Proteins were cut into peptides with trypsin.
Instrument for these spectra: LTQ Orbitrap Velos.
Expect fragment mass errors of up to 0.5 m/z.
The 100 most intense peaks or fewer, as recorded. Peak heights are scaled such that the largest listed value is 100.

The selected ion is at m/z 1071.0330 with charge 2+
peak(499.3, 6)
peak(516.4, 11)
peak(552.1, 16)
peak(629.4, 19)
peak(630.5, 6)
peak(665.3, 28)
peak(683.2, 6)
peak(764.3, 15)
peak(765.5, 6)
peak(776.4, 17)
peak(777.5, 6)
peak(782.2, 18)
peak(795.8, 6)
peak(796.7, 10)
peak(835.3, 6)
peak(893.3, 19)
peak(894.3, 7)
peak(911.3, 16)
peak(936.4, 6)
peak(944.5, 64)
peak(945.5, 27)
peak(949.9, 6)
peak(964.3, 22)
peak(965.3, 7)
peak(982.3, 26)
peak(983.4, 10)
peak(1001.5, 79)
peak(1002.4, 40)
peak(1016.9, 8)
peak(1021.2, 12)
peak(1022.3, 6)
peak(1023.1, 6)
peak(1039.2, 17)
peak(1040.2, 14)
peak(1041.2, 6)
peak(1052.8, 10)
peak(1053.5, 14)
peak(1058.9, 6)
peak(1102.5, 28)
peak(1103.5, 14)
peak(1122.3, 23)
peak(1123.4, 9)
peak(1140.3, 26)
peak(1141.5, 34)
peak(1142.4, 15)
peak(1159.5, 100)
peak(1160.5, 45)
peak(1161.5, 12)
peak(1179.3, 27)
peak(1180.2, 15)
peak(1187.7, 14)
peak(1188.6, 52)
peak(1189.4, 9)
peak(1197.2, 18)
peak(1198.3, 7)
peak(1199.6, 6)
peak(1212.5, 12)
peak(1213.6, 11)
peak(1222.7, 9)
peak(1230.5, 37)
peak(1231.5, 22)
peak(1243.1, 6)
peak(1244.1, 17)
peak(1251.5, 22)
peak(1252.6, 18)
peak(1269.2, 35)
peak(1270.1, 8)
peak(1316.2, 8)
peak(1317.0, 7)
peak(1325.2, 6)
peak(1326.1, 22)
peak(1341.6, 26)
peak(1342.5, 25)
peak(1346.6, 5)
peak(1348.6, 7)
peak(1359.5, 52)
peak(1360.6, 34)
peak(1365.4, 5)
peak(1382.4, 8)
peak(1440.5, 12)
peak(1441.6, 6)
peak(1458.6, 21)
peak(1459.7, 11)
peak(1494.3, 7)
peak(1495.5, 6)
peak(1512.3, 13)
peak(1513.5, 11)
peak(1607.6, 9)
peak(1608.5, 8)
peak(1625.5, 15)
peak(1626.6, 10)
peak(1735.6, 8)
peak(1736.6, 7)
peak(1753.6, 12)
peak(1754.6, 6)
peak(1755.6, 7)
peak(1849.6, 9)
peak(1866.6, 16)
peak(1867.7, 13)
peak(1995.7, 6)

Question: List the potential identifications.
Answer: SFC(+45.99)DALVEAGTGPAFLQIQK - fairly high

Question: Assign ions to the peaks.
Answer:
y11+ 1159.5
y9+ 1001.5
y8+ 944.5
y13+ 1359.5
y11+ M+1 1160.5
y9+ M+1 1002.4
y12+ 1230.5
y13+ M+1 1360.6
y10+ 1102.5
b6-H2O+ 665.3
y8+ M+1 945.5
b12-H2O+ 1179.3
b11+ 1140.3
y13-H2O+ 1341.6
b9+ 982.3
y13-H2O+ M+1 1342.5
b11-H2O+ 1122.3
b9-H2O+ 964.3
y12+ M+1 1231.5
y14+ 1458.6
y5+ 629.4
b8-H2O+ 893.3
b7+ 782.2
y6+ 776.4
b10+ 1039.2
b18+ 1866.6
b8+ 911.3
b5-H2O+ or y10++ 552.1
b12-H2O+ M+1 1180.2
b7-H2O+ 764.3
b16+ 1625.5
y10+ M+1 1103.5
b10+ M+1 1040.2
b18+ M+1 1867.7
y12-H2O+ 1212.5
b17+ 1753.6
y14+ M+1 1459.7
b16+ M+1 1626.6
b9+ M+1 983.4
b16-H2O+ 1607.6
b11-H2O+ M+1 1123.4
b17-H2O+ 1735.6
b16-H2O+ M+1 1608.5
b8-H2O+ M+1 894.3
b17-H2O+ M+1 1736.6
b6+ 683.2
y5+ M+1 630.5
b17+ M+1 1754.6
y6+ M+1 777.5
b14+ 1365.4

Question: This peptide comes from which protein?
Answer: Vitellogenin (V9HZ14), residues 759 to 778; number of other genes with the same peptide: 3.

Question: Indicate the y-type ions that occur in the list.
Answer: y5, y6, y8, y9, y10, y11, y12, y13 and y14.